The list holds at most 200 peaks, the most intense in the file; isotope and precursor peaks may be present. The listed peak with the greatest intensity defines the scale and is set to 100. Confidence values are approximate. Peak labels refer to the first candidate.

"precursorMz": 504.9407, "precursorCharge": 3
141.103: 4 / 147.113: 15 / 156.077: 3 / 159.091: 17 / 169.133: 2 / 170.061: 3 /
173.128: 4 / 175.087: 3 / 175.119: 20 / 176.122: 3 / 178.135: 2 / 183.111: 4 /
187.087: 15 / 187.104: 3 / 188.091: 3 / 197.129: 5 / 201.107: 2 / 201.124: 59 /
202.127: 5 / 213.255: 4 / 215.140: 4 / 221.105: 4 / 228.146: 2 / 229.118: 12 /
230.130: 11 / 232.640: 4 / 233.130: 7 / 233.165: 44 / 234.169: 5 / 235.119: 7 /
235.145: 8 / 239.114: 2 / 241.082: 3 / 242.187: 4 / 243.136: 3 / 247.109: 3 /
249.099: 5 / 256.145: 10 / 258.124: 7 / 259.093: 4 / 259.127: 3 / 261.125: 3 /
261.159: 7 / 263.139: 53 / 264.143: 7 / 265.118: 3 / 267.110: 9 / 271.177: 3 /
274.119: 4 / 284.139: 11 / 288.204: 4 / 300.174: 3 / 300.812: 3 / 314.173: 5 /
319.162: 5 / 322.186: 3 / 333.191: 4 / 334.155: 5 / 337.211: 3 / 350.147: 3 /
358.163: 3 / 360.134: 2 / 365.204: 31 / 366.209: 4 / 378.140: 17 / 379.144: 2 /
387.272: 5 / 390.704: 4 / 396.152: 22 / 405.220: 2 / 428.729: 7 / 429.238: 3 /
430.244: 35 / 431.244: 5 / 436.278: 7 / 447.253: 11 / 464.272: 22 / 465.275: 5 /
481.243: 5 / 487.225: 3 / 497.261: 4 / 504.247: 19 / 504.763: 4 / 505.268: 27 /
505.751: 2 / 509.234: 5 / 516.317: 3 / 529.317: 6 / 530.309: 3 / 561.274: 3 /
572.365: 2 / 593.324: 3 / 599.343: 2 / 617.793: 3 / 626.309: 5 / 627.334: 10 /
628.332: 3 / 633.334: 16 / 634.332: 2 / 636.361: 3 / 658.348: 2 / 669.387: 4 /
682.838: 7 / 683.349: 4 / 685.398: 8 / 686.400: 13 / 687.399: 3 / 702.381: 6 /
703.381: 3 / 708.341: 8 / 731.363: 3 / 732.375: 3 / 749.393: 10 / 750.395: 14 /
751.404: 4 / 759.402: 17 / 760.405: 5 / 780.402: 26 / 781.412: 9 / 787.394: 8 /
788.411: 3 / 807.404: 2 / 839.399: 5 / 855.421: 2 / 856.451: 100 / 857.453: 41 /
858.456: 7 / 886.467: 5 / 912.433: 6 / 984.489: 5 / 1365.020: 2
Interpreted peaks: 147.113 y1, 159.091 W immonium, 228.146 b2, 232.640 b4 2+, 314.173 b5 2+, 333.191 y2, 337.211 a3, 365.204 b3, 366.209 b3 M+1, 430.244 y3, 431.244 y3 M+1, 436.278 a4, 464.272 b4, 465.275 b4 M+1, 529.317 y4, 599.343 a5, 627.334 b5, 628.332 b5 M+1, 658.348 y5, 787.394 y6, 886.467 y7, 984.489 b8
Assignment: RAHVYVEEVPWK
ID confidence: 90%
Modifications: none; Mass error: +7.8 ppm; Source protein: Uricase (Uox, P09118); Location: 107-118; Taxon: Rattus norvegicus; Measured neutral mass: 1511.800 Da

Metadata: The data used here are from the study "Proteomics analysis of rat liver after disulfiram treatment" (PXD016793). Organism(s): Rattus norvegicus. Sample details: strain: Sprague-Dawley; material: liver; treatment: none (standard diet alone); dose: 0 mg/kg body weight; medium: standard diet; time: 12 weeks. The protease here was trypsin. Measured on Q Exactive (HCD).